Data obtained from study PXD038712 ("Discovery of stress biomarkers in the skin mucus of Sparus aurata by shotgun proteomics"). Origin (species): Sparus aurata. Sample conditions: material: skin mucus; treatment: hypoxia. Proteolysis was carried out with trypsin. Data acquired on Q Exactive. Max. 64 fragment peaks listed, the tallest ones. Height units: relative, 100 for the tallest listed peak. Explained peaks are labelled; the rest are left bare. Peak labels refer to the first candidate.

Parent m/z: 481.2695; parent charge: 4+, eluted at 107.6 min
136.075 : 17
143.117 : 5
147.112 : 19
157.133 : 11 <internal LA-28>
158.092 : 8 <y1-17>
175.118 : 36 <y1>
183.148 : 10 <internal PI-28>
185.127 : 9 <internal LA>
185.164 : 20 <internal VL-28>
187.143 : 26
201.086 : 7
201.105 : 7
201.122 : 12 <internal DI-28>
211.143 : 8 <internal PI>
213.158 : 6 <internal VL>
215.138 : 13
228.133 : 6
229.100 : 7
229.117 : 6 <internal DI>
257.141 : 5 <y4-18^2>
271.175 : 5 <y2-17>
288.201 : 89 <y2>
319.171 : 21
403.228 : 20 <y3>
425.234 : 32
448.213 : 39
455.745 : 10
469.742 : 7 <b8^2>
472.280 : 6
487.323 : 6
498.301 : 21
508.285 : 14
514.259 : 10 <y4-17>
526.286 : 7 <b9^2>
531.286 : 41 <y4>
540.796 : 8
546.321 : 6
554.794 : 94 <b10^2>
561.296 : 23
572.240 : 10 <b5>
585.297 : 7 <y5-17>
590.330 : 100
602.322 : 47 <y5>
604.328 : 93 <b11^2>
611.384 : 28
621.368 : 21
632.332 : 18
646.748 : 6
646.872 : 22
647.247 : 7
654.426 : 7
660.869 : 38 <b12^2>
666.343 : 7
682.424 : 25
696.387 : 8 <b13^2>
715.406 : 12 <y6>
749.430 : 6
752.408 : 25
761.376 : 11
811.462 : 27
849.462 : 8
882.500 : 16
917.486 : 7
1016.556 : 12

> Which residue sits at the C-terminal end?
Arginine (R)

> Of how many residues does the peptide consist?
17 amino acid residues.

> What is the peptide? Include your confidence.
  ADRNDRPIIGVLAQDIR [99%]

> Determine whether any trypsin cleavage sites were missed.
Yes, 1; the enzyme did not cut after R3.

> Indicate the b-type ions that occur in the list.
b5, b8, b9, b10, b11, b12 and b13.